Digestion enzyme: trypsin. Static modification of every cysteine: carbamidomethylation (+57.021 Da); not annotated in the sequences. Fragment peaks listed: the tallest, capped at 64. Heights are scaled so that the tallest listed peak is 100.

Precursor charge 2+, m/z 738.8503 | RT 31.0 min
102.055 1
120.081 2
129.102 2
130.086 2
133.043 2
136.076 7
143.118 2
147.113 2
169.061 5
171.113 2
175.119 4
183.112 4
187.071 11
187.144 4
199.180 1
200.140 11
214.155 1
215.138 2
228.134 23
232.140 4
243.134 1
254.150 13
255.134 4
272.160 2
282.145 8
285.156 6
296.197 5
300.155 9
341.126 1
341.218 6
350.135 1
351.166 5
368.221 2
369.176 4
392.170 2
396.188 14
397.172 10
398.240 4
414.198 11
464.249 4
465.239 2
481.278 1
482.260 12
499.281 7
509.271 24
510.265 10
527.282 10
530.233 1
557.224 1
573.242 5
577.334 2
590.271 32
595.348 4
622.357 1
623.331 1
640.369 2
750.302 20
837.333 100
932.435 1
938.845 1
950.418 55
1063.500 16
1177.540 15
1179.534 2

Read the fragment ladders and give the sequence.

The precursor m/z of 738.8503 at charge 2+ translates to a neutral mass of 1475.686 Da.

The y ladder begins at 19.018 (water plus a proton) and is read from the C-terminus:
y1 175.119: +156.101 = R
y2 232.140: +57.021 = G
y3 392.170: +160.030 = C(+57.02)
y5 590.271: +198.101 = a gap that fits P + T (order open)
y6 750.302: +160.031 = C(+57.02)
y7 837.333: +87.031 = S
y8 950.418: +113.085 = L/I
y9 1063.500: +113.082 = L/I
y10 1177.540: +114.040 = N
Interval from the last y ion to the full peptide (MH+): 299.15 = a gap that fits L/I + W (order open)

Start at 1.007 (a proton) and follow the b series from the N-terminus:
b? 187.071: +186.064 = a gap that fits W, or A + D, or E + G (order open)
b? 300.155: +113.084 = L/I
b? 414.198: +114.043 = N
b? 527.282: +113.084 = L/I
b? 640.369: +113.087 = L/I

From these steps alone: [186.064]LNLLSC[198.101]CGR. Each L may be isoleucine.

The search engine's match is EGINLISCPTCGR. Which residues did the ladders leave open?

186.064 = EG (calculated 186.064)
198.101 = PT (calculated 198.100)
Total: 1475.686 Da calculated, 1475.686 Da from the precursor.

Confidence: very high
Ion assignments: y1 at 175.119, y2 at 232.140, y3 at 392.170, y5 at 590.271, y6 at 750.302, y7 at 837.333, y8 at 950.418, y9 at 1063.500, y10 at 1177.540, b2 at 187.071, b3 at 300.155, b4 at 414.198, b5 at 527.282, b6 at 640.369, y5-NH3 at 573.242, b2-H2O at 169.061, b3-H2O at 282.145, b4-H2O at 396.188, b4-NH3 at 397.172, b5-H2O at 509.271, b6-H2O at 622.357, a1 at 102.055, a3 at 272.160, a5 at 499.281, GI-CO internal at 143.118, GI internal at 171.113, IN-CO internal at 200.140, IN internal at 228.134, GIN internal at 285.156, INL internal at 341.218, GINL internal at 398.240, immonium C(cam) at 133.043